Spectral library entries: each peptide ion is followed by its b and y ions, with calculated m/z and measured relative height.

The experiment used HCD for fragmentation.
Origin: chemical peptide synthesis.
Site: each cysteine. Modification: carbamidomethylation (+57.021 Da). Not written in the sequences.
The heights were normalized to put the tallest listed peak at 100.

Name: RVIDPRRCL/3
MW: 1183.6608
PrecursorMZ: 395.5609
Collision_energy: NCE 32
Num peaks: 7
132.102 2 y1
256.177 2 b2
292.133 1 y2
351.197 100 y5++
369.261 5 b3
448.234 3 y3
484.288 71 b4

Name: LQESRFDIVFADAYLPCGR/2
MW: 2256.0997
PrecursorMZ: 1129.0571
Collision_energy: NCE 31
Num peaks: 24
175.119 10 y1
232.140 2 y2
242.150 7 b2
371.193 1 b3
489.224 29 y4
585.274 5 y10++
602.308 7 y5
614.326 8 b5
711.357 2 b12++
746.875 2 b13++
761.394 2 b6
765.371 4 y6
836.408 100 y7
876.421 44 b7
943.965 32 y16++
951.435 7 y8
989.505 5 b8
1022.472 7 y9
1088.573 6 b9
1169.541 13 y10
1235.642 2 b10
1268.609 6 y11
1381.693 18 y12
1421.706 35 b12

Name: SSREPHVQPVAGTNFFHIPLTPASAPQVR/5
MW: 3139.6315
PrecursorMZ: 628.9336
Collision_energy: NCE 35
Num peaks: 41
166.090 1 b3++
175.071 1 b2
175.119 14 y1
250.153 28 y4++
274.187 4 y2
285.672 2 y5++
329.188 1 y6++
331.172 1 b3
347.667 25 b6++
373.196 1 b10+++
397.201 18 b7++
402.246 8 y3
413.233 30 y8++
460.215 18 b4
461.230 66 b8++
463.756 2 y9++
499.299 100 y4
509.757 6 b9++
536.602 2 b15+++
559.291 14 b10++
570.336 15 y5
594.810 9 b11++
623.320 5 b12++
631.311 44 b17+++
657.368 62 y6
669.006 20 b18+++
673.844 3 b13++
675.362 2 y19+++
694.327 14 b6
701.357 2 b19+++
728.405 27 y7
730.866 18 b14++
739.052 7 b20+++
793.395 13 b7
804.400 19 b15++
825.458 22 y8
877.934 20 b16++
921.454 18 b8
946.464 9 b17++
989.514 3 b28+++
1003.006 7 b18++

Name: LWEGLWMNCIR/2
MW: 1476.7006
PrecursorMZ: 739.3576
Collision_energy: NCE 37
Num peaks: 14
175.119 26 y1
288.203 7 y2
300.171 42 b2
429.213 4 b3
448.234 8 y3
486.235 9 b4
562.277 25 y4
693.317 49 y5
785.398 1 b6
879.396 85 y6
992.480 15 y7
1049.502 87 y8
1178.545 100 y9
1364.624 5 y10

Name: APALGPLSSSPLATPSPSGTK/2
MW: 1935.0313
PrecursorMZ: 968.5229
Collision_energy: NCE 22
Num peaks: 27
169.097 7 b2
240.134 24 b3
305.182 9 y3
353.218 31 b4
410.240 63 b5
489.267 34 y5
620.377 28 b7
673.352 100 y7
707.409 26 b8
763.907 57 y16++
774.399 54 y8
792.417 48 y17++
794.441 15 b9
845.436 31 y9
848.959 37 y18++
881.473 36 b10
884.478 15 y19++
933.004 13 y20++
1055.573 63 y11
1091.609 12 b12
1142.605 26 y12
1162.647 22 b13
1229.637 37 y13
1263.694 35 b14
1316.669 26 y14
1526.806 42 y16
1583.828 28 y17

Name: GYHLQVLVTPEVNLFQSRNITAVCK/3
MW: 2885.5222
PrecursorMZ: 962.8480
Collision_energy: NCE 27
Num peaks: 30
136.075 1 imm(Y)
147.113 2 y1
307.143 7 y2
358.151 13 b3
406.212 1 y3
471.235 7 b4
477.249 1 y4
578.297 1 y5
599.294 8 b5
698.362 8 b6
775.909 1 y13++
782.430 1 b14++
811.446 6 b7
825.443 1 y14++
910.515 4 b8
938.491 6 y16++
963.510 100 b17++
989.015 8 y17++
1011.562 3 b9
1038.549 7 y18++
1095.091 13 y19++
1144.625 10 y20++
1155.124 1 b20++
1208.655 8 y21++
1241.166 2 b22++
1265.197 5 y22++
1290.700 2 b23++
1323.684 2 y11
1550.811 1 y13
1875.974 1 y16

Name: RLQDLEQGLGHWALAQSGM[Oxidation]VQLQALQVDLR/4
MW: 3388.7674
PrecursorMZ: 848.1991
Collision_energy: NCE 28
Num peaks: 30
175.119 33 y1
288.203 84 y2
403.230 29 y3
502.298 32 y4
513.278 17 b4
624.328 32 b11++
626.362 16 b5
630.357 80 y5
717.368 40 b12++
736.372 17 b20+++
743.441 60 y6
752.886 65 b13++
809.428 82 b14++
814.478 86 y7
816.753 17 b22+++
817.437 33 y22+++
844.947 80 b15++
883.463 25 b7
908.976 43 b16++
942.537 100 y8
952.492 26 b17++
981.003 56 b18++
1053.569 30 b9
1054.521 80 b19++
1072.559 16 b29+++
1104.055 37 b20++
1110.590 23 b10
1168.084 33 b21++
1183.679 30 y10
1282.748 21 y11

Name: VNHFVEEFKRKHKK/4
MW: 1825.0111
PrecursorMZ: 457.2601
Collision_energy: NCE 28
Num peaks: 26
147.113 10 y1
214.119 8 b2
249.627 1 b4++
275.208 3 y2
324.547 16 y7+++
351.178 11 b3
363.682 2 b6++
367.561 5 y8+++
410.575 4 y9+++
412.267 3 y3
412.783 5 y6++
443.598 2 y10+++
486.317 16 y7++
492.621 9 y11+++
498.246 11 b4
538.307 69 y12+++
540.362 1 y4
550.838 25 y8++
560.642 12 b13+++
576.322 100 y13+++
597.314 7 b5
615.359 40 y9++
664.893 11 y10++
726.357 4 b6
738.428 20 y11++
855.400 3 b7

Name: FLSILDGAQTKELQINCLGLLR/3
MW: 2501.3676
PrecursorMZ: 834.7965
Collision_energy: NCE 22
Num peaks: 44
175.119 17 y1
261.160 87 b2
288.203 14 y2
348.192 38 b3
401.287 8 y3
423.237 7 y7++
458.309 28 y4
461.276 23 b4
479.779 11 y8++
543.808 13 y9++
571.393 14 y5
574.360 18 b5
600.350 9 y10++
652.348 22 b12++
689.387 18 b6
708.890 13 b13++
728.919 7 y12++
731.423 17 y6
746.408 5 b7
772.920 35 b14++
779.443 17 y13++
817.445 13 b8
829.462 83 b15++
843.472 20 y14++
845.466 56 y7
878.991 12 y15++
886.483 6 b16++
907.501 46 y16++
945.504 4 b9
958.550 34 y8
965.015 81 y17++
966.498 15 b17++
1021.557 83 y18++
1023.040 9 b18++
1051.551 4 b19++
1078.099 21 y19++
1086.609 22 y9
1108.093 3 b20++
1121.615 100 y20++
1164.635 5 b21++
1178.157 3 y21++
1199.693 3 y10
1303.689 7 b12
1416.773 6 b13

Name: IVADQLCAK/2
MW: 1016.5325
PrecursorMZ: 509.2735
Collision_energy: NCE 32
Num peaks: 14
147.113 4 y1
213.160 38 b2
218.150 4 y2
284.197 3 b3
310.165 1 y5++
378.181 22 y3
452.731 2 y8++
491.265 11 y4
527.282 1 b5
619.323 13 y5
734.350 18 y6
805.387 100 y7
871.434 1 b8
904.456 19 y8

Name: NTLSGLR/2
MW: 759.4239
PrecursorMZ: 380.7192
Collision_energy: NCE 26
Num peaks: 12
175.119 8 y1
216.098 20 b2
216.632 1 y4++
273.174 1 y5++
288.203 2 y2
323.698 1 y6++
329.182 3 b3
345.224 18 y3
416.214 1 b4
432.257 100 y4
545.341 83 y5
646.388 9 y6